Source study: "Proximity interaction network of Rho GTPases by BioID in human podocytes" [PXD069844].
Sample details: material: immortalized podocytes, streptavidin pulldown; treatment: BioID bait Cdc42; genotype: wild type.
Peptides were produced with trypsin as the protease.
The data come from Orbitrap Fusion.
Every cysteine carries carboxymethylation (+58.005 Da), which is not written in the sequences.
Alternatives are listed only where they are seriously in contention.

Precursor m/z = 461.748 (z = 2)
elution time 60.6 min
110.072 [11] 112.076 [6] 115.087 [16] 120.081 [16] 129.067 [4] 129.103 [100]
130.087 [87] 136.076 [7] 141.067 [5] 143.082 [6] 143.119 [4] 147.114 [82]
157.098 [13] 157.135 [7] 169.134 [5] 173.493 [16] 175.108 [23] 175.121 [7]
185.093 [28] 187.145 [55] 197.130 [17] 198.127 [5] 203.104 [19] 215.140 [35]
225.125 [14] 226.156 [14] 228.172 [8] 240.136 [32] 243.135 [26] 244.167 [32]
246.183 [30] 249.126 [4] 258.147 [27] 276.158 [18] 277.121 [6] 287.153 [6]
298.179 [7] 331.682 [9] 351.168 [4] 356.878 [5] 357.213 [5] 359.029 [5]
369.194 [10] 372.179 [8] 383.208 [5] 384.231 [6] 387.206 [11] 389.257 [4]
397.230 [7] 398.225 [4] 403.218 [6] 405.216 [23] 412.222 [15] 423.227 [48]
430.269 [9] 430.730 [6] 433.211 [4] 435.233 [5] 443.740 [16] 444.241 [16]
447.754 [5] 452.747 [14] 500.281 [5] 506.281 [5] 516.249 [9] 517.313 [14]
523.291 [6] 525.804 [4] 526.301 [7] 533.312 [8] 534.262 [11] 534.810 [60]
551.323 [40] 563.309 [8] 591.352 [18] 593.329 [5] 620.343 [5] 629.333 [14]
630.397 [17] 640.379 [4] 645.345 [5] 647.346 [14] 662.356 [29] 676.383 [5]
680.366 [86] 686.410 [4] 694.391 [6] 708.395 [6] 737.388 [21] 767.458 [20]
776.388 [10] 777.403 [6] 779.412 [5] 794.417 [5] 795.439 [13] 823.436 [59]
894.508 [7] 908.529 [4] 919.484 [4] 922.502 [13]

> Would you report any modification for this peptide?
Yes (formylation on the N-terminus).

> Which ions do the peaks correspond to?
y1-18 at 129.103 | y1-17 at 130.087 | y5 at 680.366 | y1 at 147.114 | y3 at 423.227 | y4 at 551.323 | a2 at 215.140 | y5-18 at 662.356 | y2-18 at 258.147 | b2 at 243.135 | y3-18 at 405.216 | y2 at 276.158 | immonium F at 120.081 | prec-18^2 at 452.747 | b2-18 at 225.125 | b5-18 at 629.333 | b5 at 647.346 | int EKFE at 534.262 | b6 at 776.388 | y5-18^2 at 331.682 | b3 at 372.179 | y4-18 at 533.312 | y6^2 at 397.230 | b4 at 500.281

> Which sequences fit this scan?
[Formyl]-TIEKFEK
How sure: fairly high, 90%